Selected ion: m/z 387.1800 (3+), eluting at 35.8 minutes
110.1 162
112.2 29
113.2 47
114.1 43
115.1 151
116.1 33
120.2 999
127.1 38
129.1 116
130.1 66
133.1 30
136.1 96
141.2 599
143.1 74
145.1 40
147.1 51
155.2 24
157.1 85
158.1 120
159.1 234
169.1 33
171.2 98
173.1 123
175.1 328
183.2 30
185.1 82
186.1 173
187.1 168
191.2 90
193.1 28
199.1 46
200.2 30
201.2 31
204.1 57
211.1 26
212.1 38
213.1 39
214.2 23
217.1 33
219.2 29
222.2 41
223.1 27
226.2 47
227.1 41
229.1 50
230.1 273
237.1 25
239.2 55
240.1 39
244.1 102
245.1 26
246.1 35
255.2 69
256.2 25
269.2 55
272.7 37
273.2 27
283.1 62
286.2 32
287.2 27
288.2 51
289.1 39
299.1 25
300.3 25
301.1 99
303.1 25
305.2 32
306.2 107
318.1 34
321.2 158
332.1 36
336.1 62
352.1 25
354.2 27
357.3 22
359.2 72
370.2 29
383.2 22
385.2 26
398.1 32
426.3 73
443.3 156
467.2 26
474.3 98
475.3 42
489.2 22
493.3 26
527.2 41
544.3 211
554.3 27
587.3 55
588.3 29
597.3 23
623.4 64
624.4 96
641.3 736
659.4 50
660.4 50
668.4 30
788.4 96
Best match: ADGGAFPTHMR
Chance of being right: 99%
Not ruled out: none
Calculated mass: 1158.5240 Da; Matched intensity: 43%; Source protein: Cysteinyl-tRNA ligase anticodon binding domain-containing protein (AB1Y20_005677, A0AB34J786); Organism: Prymnesium parvum; Neutral mass: 1158.518 Da; Stretches of unproven order: A1-G3
Peaks accounted for: 120.2 (immonium F), 641.3 (y5), 175.1 (y1), 159.1 (a2), 544.3 (y4), 110.1 (immonium H), 321.2 (y5^2), 443.3 (y3), 158.1 (y1-NH3), 306.2 (y2), 244.1 (b3), 301.1 (b4), 788.4 (y6), 157.1 (y1-H2O), 283.1 (b4-H2O), 169.1 (b2-H2O)

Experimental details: Sampled organism(s): Prymnesium parvum. Conditions of this sample: strain: 12B1; material: lyophilized cell pellet; extract: tryptic peptides (urea/SDS lysate). Protein cleavage by trypsin. For these measurements the instrument was Orbitrap Fusion and fragmentation was done by HCD. Fragment masses are of low resolution, good to about 0.5 m/z.